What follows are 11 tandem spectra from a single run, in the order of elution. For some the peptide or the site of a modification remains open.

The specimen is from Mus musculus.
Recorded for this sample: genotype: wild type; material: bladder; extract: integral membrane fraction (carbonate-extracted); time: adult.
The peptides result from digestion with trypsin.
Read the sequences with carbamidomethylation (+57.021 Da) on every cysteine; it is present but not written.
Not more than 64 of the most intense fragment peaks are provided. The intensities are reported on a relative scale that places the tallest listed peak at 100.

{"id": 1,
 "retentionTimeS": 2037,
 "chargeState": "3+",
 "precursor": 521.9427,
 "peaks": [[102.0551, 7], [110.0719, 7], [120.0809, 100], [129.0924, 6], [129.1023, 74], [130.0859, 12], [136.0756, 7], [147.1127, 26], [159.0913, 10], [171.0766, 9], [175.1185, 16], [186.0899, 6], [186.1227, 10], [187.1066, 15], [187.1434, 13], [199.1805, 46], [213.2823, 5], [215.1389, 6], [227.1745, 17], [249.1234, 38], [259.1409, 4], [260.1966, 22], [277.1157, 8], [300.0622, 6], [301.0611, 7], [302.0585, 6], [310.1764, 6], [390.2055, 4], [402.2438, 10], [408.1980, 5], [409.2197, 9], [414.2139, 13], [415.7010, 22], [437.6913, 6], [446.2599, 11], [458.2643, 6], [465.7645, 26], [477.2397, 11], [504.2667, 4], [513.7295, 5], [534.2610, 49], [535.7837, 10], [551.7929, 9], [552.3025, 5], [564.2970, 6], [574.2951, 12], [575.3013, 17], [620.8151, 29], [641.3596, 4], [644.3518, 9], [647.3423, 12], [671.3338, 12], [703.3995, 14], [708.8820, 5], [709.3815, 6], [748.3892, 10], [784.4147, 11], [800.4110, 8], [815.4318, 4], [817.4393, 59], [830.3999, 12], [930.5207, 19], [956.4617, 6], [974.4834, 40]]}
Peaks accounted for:
y1: 175.1185
y3: 390.2055
y4: 477.2397
y5: 534.2610
y6: 647.3423
y7: 748.3892
y9: 974.4834
y10^2: 551.7929
y12^2: 644.3518
b2: 277.1157
y2-NH3: 259.1409
y9-H2O: 956.4617
b10-NH3^2: 535.7837
a2: 249.1234
imm E: 102.0551
imm F: 120.0809
First choice: FEGKKPETLGSNTR
Probability: 99%

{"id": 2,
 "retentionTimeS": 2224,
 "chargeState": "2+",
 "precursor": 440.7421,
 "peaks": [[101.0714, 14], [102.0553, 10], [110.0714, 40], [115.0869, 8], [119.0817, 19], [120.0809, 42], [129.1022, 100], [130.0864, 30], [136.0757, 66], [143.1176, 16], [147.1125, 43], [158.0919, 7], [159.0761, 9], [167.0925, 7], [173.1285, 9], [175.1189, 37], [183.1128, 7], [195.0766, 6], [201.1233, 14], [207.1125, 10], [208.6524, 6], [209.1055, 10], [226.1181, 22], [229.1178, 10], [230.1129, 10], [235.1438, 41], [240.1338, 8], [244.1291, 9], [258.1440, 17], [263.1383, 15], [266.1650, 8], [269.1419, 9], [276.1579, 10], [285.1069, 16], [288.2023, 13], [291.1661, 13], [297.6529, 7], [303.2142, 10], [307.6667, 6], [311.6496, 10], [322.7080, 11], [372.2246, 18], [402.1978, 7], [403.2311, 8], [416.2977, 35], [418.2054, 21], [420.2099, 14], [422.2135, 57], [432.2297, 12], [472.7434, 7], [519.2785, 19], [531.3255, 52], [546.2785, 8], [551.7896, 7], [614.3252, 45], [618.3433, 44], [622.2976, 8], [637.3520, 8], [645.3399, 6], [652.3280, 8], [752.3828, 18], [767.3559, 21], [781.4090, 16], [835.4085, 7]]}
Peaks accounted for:
y1: 147.1125
y2: 276.1579
y5: 637.3520
y6: 752.3828
b2: 244.1291
y1-H2O: 129.1022
y1-NH3: 130.0864
y2-H2O: 258.1440
y4-NH3: 519.2785
b2-H2O: 226.1181
prec-NH3^2: 432.2297
imm E: 102.0553
imm F: 120.0809
First choice: KDTFLEK
Probability: 70%
Other candidates: something else, probability 30%

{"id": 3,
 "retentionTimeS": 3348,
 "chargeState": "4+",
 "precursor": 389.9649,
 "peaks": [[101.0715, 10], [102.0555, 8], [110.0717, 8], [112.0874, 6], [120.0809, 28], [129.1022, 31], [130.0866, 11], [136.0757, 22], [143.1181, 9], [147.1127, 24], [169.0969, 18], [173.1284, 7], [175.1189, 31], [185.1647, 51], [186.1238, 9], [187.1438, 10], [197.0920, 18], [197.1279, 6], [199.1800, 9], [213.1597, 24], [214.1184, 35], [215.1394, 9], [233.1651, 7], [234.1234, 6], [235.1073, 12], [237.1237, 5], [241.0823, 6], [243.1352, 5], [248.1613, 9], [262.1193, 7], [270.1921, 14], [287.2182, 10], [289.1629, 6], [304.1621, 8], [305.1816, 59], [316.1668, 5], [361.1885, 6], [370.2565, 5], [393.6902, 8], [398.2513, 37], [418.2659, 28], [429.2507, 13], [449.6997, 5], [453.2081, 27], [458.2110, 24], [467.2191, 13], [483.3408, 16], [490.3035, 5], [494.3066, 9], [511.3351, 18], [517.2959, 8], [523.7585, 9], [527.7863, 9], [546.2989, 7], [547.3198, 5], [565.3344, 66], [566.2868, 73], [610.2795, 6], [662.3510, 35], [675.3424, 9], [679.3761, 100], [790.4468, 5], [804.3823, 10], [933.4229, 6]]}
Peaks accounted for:
y1: 175.1189
y2: 304.1621
y4: 546.2989
y5: 675.3424
y6: 804.3823
y7: 933.4229
y7^2: 467.2191
y8^2: 523.7585
b2: 270.1921
b3: 398.2513
b4: 511.3351
y6-H2O^2: 393.6902
y7-H2O^2: 458.2110
b4-NH3: 494.3066
a3: 370.2565
a4: 483.3408
imm Q: 101.0715
imm E: 102.0555
imm R-NH3: 112.0874
First choice: RLQLLEEENKER
Probability: 99%

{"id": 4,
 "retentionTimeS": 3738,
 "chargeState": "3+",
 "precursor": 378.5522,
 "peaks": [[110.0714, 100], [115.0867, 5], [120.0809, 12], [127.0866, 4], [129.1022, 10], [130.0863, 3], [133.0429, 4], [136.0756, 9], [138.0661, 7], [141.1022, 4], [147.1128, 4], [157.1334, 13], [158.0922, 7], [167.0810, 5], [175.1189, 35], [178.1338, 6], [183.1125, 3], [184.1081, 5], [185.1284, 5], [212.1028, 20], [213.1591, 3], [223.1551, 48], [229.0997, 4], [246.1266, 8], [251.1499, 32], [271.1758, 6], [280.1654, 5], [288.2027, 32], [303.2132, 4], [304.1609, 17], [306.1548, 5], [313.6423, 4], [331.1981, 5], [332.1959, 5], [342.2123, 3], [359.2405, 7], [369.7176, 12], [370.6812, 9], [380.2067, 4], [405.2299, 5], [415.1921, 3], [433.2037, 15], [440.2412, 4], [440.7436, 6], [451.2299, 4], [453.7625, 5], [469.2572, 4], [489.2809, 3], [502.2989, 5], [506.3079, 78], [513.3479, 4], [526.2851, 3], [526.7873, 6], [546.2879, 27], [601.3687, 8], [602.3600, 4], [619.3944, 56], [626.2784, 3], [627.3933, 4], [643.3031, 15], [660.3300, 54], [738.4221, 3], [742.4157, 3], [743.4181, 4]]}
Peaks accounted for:
y1: 175.1189
y7: 738.4221
y7^2: 369.7176
y9^2: 453.7625
y1-NH3: 158.0922
a3: 271.1758
First choice: VQAPPNVVGPR
Probability: 45%
Other candidates: something else, probability 55%

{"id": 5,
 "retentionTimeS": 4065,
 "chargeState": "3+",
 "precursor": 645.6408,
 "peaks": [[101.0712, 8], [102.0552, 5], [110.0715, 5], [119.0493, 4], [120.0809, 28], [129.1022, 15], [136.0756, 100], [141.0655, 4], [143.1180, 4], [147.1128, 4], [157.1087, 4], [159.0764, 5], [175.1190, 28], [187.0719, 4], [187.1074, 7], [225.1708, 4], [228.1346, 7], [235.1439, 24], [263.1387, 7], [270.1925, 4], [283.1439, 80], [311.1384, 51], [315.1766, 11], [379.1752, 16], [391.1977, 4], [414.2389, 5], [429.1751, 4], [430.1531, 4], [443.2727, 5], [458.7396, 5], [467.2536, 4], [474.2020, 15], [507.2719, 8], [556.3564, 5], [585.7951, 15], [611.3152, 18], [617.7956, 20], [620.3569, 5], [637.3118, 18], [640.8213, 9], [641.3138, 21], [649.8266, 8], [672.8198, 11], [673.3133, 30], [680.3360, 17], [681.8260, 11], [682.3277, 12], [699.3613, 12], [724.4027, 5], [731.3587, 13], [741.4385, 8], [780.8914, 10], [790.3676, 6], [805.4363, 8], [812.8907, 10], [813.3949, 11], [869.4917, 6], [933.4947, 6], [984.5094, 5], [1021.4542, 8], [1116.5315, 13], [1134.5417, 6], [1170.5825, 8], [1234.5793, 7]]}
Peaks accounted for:
y1: 175.1190
y3: 379.1752
y4: 507.2719
y5: 620.3569
y7: 805.4363
y8: 933.4947
y8^2: 467.2536
y11: 1234.5793
y11^2: 617.7956
y12^2: 681.8260
y13^2: 731.3587
y14^2: 812.8907
b2: 311.1384
b3: 474.2020
y1-H2O: 157.1087
y3-CH4SO: 315.1766
y4-CH4SO: 443.2727
y5-CH4SO: 556.3564
y7-CH4SO: 741.4385
y8-CH4SO: 869.4917
y8-NH3^2: 458.7396
y11-CH4SO: 1170.5825
y11-CH4SO^2: 585.7951
y12-CH4SO^2: 649.8266
y12-H2O^2: 672.8198
y12-NH3^2: 673.3133
y13-CH4SO^2: 699.3613
y14-CH4SO^2: 780.8914
a2: 283.1439
internal GE-CO: 159.0764
internal GE: 187.0719
internal VQ: 228.1346
internal YV-CO: 235.1439
internal YV: 263.1387
internal YVQ: 391.1977
internal DQGQ: 429.1751
imm Q: 101.0712
imm E: 102.0552
imm F: 120.0809
imm Y: 136.0756
y12^2 iso1: 682.3277
y14^2 iso1: 813.3949
First choice: YFYVQGEDQGQLKGM[+15.9949]R
Probability: 99%
Probable second peptide in the scan: RLPEDLYNDR/2 at m/z 645.83, with b2 270.1925, b5 611.3152, y5 680.3360, b6 724.4027, y8 1021.4542, b9 1116.5315, y9 1134.5417

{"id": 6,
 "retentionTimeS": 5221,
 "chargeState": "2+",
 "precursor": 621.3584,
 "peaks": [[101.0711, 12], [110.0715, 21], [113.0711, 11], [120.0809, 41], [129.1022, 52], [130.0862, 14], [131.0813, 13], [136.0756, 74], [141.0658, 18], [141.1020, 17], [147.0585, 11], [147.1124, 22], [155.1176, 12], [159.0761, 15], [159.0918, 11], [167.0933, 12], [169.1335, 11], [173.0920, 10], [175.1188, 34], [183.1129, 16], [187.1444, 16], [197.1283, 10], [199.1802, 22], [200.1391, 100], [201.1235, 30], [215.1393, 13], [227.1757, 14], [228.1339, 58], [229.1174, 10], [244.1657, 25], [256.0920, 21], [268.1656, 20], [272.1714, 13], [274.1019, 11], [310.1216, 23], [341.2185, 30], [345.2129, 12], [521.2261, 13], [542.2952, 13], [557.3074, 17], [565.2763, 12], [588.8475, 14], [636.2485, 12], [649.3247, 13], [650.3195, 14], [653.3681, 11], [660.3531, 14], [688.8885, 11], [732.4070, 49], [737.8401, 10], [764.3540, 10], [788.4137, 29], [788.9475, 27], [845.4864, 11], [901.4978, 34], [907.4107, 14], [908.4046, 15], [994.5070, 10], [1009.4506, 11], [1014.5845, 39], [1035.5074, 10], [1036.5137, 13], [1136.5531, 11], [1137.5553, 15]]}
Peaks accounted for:
y1: 147.1124
y2: 244.1657
y3: 345.2129
y6: 660.3531
y7: 788.4137
y8: 901.4978
y9: 1014.5845
b2: 228.1339
b3: 341.2185
y1-H2O: 129.1022
y1-NH3: 130.0862
a2: 200.1391
imm Q: 101.0711
First choice: NILIQSDLTPK
Probability: 99%

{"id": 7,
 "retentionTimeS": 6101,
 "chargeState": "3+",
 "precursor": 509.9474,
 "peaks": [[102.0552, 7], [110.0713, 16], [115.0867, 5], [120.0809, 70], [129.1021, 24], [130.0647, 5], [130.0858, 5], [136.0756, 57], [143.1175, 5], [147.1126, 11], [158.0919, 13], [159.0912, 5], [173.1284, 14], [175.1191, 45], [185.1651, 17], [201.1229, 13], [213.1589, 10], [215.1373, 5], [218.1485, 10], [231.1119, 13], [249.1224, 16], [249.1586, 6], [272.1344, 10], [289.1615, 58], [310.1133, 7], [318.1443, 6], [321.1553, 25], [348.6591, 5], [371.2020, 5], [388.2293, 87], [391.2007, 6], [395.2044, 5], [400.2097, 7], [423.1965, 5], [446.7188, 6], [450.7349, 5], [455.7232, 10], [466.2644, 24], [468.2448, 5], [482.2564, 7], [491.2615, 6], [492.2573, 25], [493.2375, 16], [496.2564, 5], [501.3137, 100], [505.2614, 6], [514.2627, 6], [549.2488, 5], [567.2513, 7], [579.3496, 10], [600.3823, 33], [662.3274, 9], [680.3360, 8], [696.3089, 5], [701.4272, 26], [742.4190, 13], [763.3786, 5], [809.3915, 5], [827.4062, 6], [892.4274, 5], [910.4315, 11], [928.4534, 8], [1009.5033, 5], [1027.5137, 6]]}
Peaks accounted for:
y1: 175.1191
y3: 289.1615
y4: 388.2293
y5: 501.3137
y6: 600.3823
y7: 701.4272
b3: 395.2044
b5: 567.2513
b6: 680.3360
b7: 827.4062
b8: 928.4534
b9: 1027.5137
b9^2: 514.2627
y1-NH3: 158.0919
y3-NH3: 272.1344
y4-NH3: 371.2020
b6-H2O: 662.3274
b7-H2O: 809.3915
b8-H2O^2: 455.7232
b9-H2O: 1009.5033
b9-H2O^2: 505.2614
a1: 102.0552
internal TV-CO: 173.1284
internal VL-CO: 185.1651
internal TV: 201.1229
internal VL: 213.1589
internal FT-H2O: 231.1119
internal FT: 249.1224
internal HGD: 310.1133
internal HGDI: 423.1965
imm H: 110.0713
imm F: 120.0809
First choice: EKHGDIFTVLVGGR
Probability: 99%

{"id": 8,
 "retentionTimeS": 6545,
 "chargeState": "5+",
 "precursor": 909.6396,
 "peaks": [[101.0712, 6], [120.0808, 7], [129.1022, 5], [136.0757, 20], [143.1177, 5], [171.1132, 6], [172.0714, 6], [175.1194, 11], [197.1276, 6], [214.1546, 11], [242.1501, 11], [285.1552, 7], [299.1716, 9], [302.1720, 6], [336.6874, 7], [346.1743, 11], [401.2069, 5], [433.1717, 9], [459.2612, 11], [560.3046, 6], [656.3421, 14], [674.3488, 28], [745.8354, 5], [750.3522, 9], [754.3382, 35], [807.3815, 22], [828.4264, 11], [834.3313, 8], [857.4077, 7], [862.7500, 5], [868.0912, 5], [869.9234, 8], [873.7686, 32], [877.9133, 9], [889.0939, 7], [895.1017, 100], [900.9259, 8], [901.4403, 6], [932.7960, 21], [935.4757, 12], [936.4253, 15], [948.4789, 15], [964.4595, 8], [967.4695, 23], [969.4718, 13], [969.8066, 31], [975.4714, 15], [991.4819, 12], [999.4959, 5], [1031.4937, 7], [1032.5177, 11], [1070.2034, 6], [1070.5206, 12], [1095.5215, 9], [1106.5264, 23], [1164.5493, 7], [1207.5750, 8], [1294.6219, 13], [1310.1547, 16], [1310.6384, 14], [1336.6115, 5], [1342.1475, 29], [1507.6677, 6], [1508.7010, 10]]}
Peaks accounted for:
y1: 175.1194
y5^2: 336.6874
y6^2: 401.2069
y16^2: 967.4695
y17^2: 1031.4937
y18^2: 1095.5215
y22^3: 862.7500
y23^2: 1342.1475
y23^3: 895.1017
y24^3: 932.7960
y25^3: 975.4714
y28^3: 1070.2034
b3: 346.1743
b4: 459.2612
b5: 560.3046
b6: 674.3488
b8: 828.4264
b9: 991.4819
b10: 1106.5264
b11: 1207.5750
b12: 1336.6115
b14: 1507.6677
y16-CH4SO^2: 935.4757
y17-CH4SO^2: 999.4959
b6-H2O: 656.3421
a2: 171.1132
internal NG: 172.0714
internal IQ-CO: 214.1546
internal IQ: 242.1501
internal NGI: 285.1552
internal GIQ: 299.1716
internal PGYD: 433.1717
imm Q: 101.0712
imm F: 120.0808
imm Y: 136.0757
First choice: TPFITNPGYDTENGIQLPGTTHQQPSVGQQM[+15.9949]IFEEHGFRR
Probability: 98%

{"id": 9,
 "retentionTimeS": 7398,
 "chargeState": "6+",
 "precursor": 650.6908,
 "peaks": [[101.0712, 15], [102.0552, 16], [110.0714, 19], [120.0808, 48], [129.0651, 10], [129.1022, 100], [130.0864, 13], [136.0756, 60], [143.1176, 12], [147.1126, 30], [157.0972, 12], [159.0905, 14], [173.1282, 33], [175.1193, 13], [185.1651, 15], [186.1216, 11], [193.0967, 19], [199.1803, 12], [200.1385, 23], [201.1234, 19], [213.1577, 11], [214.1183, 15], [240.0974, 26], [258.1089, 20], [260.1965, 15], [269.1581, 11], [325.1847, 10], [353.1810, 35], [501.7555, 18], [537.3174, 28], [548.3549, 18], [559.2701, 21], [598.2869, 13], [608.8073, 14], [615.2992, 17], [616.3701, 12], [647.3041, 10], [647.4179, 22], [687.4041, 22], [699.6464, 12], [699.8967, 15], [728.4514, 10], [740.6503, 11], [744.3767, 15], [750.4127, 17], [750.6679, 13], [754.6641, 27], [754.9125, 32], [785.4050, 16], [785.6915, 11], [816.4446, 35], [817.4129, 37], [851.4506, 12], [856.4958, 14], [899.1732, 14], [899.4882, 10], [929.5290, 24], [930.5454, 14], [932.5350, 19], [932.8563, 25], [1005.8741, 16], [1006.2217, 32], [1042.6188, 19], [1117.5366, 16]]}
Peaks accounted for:
y1: 147.1126
y10^2: 501.7555
y11: 1117.5366
y11^2: 559.2701
y12^2: 608.8073
y15^2: 744.3767
y17^2: 851.4506
y27^3: 932.5350
y29^3: 1005.8741
b2: 214.1183
b6: 615.2992
b8: 785.4050
y1-H2O: 129.1022
y1-NH3: 130.0864
y18-NH3^2: 899.4882
b6-NH3: 598.2869
a2: 186.1216
imm Q: 101.0712
imm H: 110.0714
imm F: 120.0808
imm Y: 136.0756
First choice: VNNSSLIGVGYTQTLRPGVKLTLSALVDGKSFNAGGHK
Probability: 90%

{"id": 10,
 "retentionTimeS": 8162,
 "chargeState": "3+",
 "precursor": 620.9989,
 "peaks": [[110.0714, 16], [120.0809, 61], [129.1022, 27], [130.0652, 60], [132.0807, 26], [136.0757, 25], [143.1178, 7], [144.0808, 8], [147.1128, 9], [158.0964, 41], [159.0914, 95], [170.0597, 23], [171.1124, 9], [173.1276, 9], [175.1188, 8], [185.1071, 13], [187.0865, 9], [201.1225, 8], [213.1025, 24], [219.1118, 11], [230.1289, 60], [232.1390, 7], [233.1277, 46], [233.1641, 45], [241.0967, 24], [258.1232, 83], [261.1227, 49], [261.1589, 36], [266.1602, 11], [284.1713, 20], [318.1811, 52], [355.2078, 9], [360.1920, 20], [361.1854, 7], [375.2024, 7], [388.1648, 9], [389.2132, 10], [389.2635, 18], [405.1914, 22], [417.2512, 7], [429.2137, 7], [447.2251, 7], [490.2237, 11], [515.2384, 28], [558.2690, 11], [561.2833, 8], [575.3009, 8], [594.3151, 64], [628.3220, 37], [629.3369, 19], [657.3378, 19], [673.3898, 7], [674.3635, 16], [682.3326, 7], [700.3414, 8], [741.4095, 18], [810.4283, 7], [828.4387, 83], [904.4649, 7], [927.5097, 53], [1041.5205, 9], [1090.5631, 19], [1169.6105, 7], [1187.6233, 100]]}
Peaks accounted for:
y1: 147.1128
y2: 284.1713
y3: 355.2078
y4: 515.2384
y5: 628.3220
y6: 741.4095
y7: 828.4387
y8: 927.5097
y9: 1090.5631
y10: 1187.6233
y10^2: 594.3151
b2: 258.1232
b3: 405.1914
b5: 575.3009
b6: 674.3635
y1-H2O: 129.1022
y2-H2O: 266.1602
y7-H2O: 810.4283
y10-H2O: 1169.6105
a2: 230.1289
internal IG-CO: 143.1178
internal IG: 171.1124
internal SL-CO: 173.1276
internal SL: 201.1225
internal AF: 219.1118
internal PY-CO: 233.1277
internal FI-CO: 233.1641
internal PY: 261.1227
internal FI: 261.1589
internal FIG: 318.1811
internal VPY: 360.1920
internal FIGV: 417.2512
internal PYVS: 447.2251
internal PYVSLL: 673.3898
imm H: 110.0714
imm F: 120.0809
imm Y: 136.0757
imm W: 159.0914
First choice: WAFIGVPYVSLLCAHK
Probability: 99%

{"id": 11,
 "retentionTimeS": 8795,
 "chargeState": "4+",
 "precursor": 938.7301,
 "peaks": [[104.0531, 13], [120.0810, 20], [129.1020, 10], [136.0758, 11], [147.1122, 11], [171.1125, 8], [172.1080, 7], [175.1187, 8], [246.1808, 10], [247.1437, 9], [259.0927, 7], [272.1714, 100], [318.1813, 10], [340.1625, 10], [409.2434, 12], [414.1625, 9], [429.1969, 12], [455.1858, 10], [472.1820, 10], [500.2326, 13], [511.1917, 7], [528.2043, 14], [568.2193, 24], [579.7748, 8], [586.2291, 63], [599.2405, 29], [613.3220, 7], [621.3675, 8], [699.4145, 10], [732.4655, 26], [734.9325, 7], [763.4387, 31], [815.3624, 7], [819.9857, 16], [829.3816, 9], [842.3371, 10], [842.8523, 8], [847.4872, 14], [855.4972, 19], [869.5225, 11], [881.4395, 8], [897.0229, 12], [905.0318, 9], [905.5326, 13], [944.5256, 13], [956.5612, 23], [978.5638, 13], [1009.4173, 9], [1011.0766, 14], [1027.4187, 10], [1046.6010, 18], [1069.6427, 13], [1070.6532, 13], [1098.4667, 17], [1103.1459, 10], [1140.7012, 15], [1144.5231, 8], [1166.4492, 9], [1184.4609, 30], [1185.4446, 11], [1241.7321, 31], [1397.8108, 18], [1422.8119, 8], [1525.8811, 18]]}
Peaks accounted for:
y1: 147.1122
y2: 246.1808
y3: 409.2434
y6: 732.4655
y7: 869.5225
y8: 956.5612
y9: 1069.6427
y11: 1241.7321
y11^2: 621.3675
y13: 1397.8108
y13^2: 699.4145
y14^2: 734.9325
y15: 1525.8811
y15^2: 763.4387
y16^2: 819.9857
y17^2: 855.4972
y18^2: 905.0318
y19^2: 978.5638
b7: 586.2291
b14: 1184.4609
y1-H2O: 129.1020
b7-H2O: 568.2193
b14-H2O: 1166.4492
internal VA: 171.1125
internal FV: 247.1437
internal FVA: 318.1813
internal PGSGD: 414.1625
internal PTTE: 429.1969
internal PTTEA: 500.2326
internal PGSGDN: 528.2043
internal PTTEAL: 613.3220
imm M: 104.0531
imm F: 120.0810
imm Y: 136.0758
y18^2 iso1: 905.5326
y9 iso1: 1070.6532
First choice: MDGGPGAPGSGDNAPTTEALFVALGAGVTALSHPLLYVK
Probability: 90%